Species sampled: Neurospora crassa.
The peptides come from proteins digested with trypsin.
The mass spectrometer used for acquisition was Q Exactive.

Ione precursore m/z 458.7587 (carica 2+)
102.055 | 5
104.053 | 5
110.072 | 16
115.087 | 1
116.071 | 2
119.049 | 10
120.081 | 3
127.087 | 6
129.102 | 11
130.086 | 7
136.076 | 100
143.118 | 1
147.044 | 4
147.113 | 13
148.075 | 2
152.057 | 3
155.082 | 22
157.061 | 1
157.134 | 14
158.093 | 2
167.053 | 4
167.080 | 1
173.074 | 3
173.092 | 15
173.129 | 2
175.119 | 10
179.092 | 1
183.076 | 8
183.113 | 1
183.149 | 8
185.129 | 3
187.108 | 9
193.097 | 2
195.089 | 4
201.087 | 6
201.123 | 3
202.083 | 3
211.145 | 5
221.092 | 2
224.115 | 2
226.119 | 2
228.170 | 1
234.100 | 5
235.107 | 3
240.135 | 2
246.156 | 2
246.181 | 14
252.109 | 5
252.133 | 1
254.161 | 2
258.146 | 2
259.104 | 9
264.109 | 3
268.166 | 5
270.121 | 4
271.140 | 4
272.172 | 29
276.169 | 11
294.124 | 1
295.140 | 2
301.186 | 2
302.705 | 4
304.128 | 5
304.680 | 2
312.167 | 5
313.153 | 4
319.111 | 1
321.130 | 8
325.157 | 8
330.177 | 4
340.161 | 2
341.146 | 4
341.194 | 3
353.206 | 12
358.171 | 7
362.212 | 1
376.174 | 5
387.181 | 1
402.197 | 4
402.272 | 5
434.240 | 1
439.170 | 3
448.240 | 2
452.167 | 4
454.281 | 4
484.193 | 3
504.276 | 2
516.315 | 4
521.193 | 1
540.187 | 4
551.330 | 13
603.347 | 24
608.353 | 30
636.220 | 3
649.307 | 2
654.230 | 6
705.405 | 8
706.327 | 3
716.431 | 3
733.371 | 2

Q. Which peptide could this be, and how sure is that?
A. EAISNGVVK
Estimated probability: 0.99
Lower-ranked matches: none found

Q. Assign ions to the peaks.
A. a(1) (102.055); y(1)-18 (129.102); y(1)-17 (130.086); y(1) (147.113); a(2) (173.092); b(2)-18 (183.076); b(2) (201.087); y(2)-18 (228.170); y(2) (246.181); y(4) (402.272); y(5) (516.315); y(6) (603.347); y(7) (716.431)

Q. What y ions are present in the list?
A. y1, y2, y4, y5, y6 and y7.

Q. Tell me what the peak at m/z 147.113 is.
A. m/z 147.113 is labelled y(1), which refers to the last residue (K), charge 1+.